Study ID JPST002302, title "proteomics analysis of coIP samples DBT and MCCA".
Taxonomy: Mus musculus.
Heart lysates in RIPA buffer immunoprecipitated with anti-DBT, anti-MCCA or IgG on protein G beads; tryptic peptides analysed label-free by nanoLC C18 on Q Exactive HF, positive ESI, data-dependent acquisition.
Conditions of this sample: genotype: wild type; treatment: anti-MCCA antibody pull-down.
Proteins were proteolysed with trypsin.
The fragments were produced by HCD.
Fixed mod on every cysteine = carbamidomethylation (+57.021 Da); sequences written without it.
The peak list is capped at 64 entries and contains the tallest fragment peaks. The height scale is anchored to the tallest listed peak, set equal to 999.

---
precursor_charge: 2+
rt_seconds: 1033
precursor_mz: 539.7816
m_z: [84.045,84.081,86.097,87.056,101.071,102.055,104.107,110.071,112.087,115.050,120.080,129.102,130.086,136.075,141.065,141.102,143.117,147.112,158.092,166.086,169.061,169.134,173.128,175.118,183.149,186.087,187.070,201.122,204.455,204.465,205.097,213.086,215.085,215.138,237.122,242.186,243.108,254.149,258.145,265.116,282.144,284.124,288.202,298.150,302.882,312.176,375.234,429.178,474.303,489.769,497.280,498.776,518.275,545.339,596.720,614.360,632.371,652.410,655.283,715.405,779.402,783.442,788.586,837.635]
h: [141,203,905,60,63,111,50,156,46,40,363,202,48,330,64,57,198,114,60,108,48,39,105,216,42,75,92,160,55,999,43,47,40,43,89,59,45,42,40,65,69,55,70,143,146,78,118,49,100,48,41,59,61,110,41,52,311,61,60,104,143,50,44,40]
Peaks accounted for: 175.118 y1 +R; 288.202 y2 +L; 375.234 y3 +S; 474.303 y4 +V; 545.339 y5 +A; 632.371 y6 +S; 779.402 y7 +M[Oxidation]; 187.070 b2 +EG; 158.092 y1-17; 614.360 y6-18; 715.405 y7-64; 169.061 b2-18; 282.144 b3-18; 429.178 b4-18; 102.055 a1; 258.145 internal SAV; 84.045 imm. E-18; 86.097 imm. L/I; 112.087 imm. R-17
Candidate: EGIM[Oxidation]SAVSLR [very strong, 99%]
Formula: C44H79N13O16S; Share of listed intensity explained: 36%; Neutral mass: 1077.549 Da